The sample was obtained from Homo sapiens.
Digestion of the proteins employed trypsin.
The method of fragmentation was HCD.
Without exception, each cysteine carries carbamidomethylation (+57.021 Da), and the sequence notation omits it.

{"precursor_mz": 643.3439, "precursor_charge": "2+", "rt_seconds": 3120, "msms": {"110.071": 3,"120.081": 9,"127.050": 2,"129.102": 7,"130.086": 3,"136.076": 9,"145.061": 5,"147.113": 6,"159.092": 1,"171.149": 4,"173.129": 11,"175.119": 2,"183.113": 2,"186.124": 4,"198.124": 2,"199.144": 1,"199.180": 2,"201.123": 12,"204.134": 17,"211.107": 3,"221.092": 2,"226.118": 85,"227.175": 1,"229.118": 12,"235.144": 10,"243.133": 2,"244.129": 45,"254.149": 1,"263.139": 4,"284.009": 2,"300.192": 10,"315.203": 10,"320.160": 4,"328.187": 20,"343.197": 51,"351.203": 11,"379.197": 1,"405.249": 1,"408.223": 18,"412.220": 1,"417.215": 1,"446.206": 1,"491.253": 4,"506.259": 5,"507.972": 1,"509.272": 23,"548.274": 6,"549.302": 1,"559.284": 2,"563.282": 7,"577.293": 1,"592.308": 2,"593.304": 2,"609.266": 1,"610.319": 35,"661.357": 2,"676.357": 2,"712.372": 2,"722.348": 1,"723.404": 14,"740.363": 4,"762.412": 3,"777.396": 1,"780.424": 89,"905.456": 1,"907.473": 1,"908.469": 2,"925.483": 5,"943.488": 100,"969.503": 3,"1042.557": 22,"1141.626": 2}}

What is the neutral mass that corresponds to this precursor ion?
The value is 1284.673 Da, the product of (m/z − 1.00728) and 2.

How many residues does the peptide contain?
12 residues in total.

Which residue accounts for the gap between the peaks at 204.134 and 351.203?
The difference is 147.069, which corresponds to phenylalanine (F), residue mass 147.068.

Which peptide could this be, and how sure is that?
(+43.01)-TVVYGITTGFGK - secure, 99%

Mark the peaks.
y9 943.49; y8 780.42; b2-H2O 226.12; b3 343.20; b2 244.13; y6 610.32; y5 509.27; y10 1042.56; y4 408.22; y2 204.13; y7 723.40; y3 351.20; a3 315.20; int(VY-CO) 235.14; imm. F 120.08; imm. Y 136.08; y1-H2O 129.10; b5 563.28; y1 147.11; b1 145.06; b4 506.26; y9-H2O 925.48; y2-H2O 186.12; int(VYG) 320.16; int(VV-CO) 171.15; int(VY) 263.14; y8-H2O 762.41; y1-NH3 130.09; y11 1141.63; y6-H2O 592.31; int(YG) 221.09; int(VV) 199.14

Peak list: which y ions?
y1, y2, y3, y4, y5, y6, y7, y8, y9, y10 and y11.

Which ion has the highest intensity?
At m/z 943.488 the ion is y9, which denotes the last 9 residues (YGITTGFGK), charge 1+.

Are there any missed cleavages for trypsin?
It has none.